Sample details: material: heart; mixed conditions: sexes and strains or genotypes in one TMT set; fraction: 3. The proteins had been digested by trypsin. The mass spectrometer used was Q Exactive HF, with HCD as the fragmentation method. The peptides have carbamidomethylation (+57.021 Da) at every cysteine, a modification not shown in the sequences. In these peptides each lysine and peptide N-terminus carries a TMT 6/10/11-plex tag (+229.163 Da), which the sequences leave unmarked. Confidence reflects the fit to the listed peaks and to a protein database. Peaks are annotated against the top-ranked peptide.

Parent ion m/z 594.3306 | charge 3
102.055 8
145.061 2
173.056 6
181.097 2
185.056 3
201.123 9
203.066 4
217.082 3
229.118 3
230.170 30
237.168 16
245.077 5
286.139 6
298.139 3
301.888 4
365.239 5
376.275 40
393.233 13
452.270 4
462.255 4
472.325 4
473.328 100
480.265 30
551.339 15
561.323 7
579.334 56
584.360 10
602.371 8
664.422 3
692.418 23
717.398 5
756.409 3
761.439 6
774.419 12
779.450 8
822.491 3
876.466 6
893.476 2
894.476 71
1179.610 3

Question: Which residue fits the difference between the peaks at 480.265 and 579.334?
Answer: With a residue mass of 99.068, valine (V) matches the gap of 99.069.

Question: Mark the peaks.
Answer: 376.275 (y1 +K), 473.328 (y2 +P), 237.168 (y2 2+), 602.371 (y3 +E), 717.398 (y4 +D), 774.419 (y5 +G), 393.233 (b1 +Y), 480.265 (b2 +S), 579.334 (b3 +V), 692.418 (b4 +L), 779.450 (b5 +S), 894.476 (b6 +D), 1179.610 (b9 +LGD), 584.360 (y3-H2O), 756.409 (y5-H2O), 462.255 (b2-H2O), 561.323 (b3-H2O), 761.439 (b5-H2O), 876.466 (b6-H2O), 365.239 (a1), 452.270 (a2), 551.339 (a3), 664.422 (a4), 145.061 (internal-GD-CO), 173.056 (internal-GD), 185.056 (internal-SD-H2O), 201.123 (internal-LS), 203.066 (internal-SD), 217.082 (internal-DE-CO), 229.118 (internal-DL), 245.077 (internal-DE), 286.139 (internal-DLG), 102.055 (immonium E), 230.170 (whole tag)

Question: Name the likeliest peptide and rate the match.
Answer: YSVLSDLGDEPK (99%)

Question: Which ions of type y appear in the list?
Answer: y1, y2, y3, y4 and y5.

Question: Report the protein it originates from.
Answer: Cardiomyopathy-associated protein 5 (Cmya5, Q70KF4), residues 1415 to 1426.